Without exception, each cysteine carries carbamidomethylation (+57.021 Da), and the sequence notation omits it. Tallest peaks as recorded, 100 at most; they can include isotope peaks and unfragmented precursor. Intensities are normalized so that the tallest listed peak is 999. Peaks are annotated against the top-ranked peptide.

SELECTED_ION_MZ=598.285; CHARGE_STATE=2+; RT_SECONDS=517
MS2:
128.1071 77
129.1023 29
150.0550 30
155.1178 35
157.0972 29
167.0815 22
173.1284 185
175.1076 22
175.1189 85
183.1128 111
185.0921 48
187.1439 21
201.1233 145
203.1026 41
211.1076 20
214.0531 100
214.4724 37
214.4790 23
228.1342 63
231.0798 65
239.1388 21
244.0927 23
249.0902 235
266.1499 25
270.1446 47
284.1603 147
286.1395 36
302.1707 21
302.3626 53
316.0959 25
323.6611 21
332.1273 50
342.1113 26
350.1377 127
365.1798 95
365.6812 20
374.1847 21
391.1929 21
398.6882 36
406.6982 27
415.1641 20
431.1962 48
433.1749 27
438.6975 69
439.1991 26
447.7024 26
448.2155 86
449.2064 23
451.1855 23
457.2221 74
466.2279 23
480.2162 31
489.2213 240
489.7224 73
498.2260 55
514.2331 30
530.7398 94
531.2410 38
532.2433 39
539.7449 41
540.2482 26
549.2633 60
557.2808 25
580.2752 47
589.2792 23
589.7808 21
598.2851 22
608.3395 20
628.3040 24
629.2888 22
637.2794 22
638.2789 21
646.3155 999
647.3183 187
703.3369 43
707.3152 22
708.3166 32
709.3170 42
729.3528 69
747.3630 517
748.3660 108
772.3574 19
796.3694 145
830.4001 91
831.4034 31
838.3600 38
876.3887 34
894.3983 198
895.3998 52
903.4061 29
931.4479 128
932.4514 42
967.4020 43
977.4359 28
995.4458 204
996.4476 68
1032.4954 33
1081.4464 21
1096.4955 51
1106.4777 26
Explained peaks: 175.1189 is y1 +R; 391.1929 is y3 +SE; 448.2155 is y4 +G; 549.2633 is y5 +T; 646.3155 is y6 +P; 323.6611 is y6++; 747.3630 is y7 +T; 374.1847 is y7++; 894.3983 is y8 +M(ox); 447.7024 is y8++; 995.4458 is y9 +T; 498.2260 is y9++; 1096.4955 is y10 +T; 201.1233 is b2 +VT; 302.1707 is b3 +T; 449.2064 is b4 +M(ox); 628.3040 is y6-H2O; 729.3528 is y7-H2O; 365.1798 is y7-H2O++; 830.4001 is y8-CH4SO; 876.3887 is y8-H2O; 438.6975 is y8-H2O++; 931.4479 is y9-CH4SO; 977.4359 is y9-H2O; 466.2279 is y9-CH4SO++; 489.2213 is y9-H2O++; 1032.4954 is y10-CH4SO; 539.7449 is y10-H2O++; 183.1128 is b2-H2O; 284.1603 is b3-H2O; 431.1962 is b4-H2O; 532.2433 is b5-H2O; 173.1284 is a2; 589.2792 is precursor-H2O++; 598.2851 is precursor++; 175.1076 is int TT-CO; 185.0921 is int TT-H2O; 203.1026 is int TT; 231.0798 is int TM(ox)-H2O; 249.0902 is int TM(ox); 332.1273 is int TTM(ox)-H2O; 350.1377 is int TTM(ox); 451.1855 is int TTM(ox)T; 365.6812 is y7-H2O++ 13C; 439.1991 is y8-H2O++ 13C; 489.7224 is y9-H2O++ 13C; 540.2482 is y10-H2O++ 13C; 589.7808 is precursor-H2O++ 13C; 647.3183 is y6 13C; 748.3660 is y7 13C; 831.4034 is y8-CH4SO 13C; 895.3998 is y8 13C; 932.4514 is y9-CH4SO 13C; 996.4476 is y9 13C
Best candidate: VTTM(ox)TPTGSER (firm, 99%)
Elemental formula: C47H82N14O20S
Monoisotopic mass: 1194.5551 Da
Matched intensity: 75%
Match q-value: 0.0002
Measured neutral mass: 1194.555 Da
Cleavage: one end was not made by the enzyme
Order taken from the database: S9-E10

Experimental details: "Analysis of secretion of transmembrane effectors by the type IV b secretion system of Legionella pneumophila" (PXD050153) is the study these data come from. The sample comes from Legionella pneumophila. Protease used: trypsin. Instrument used: Q Exactive. Fragmentation used: HCD.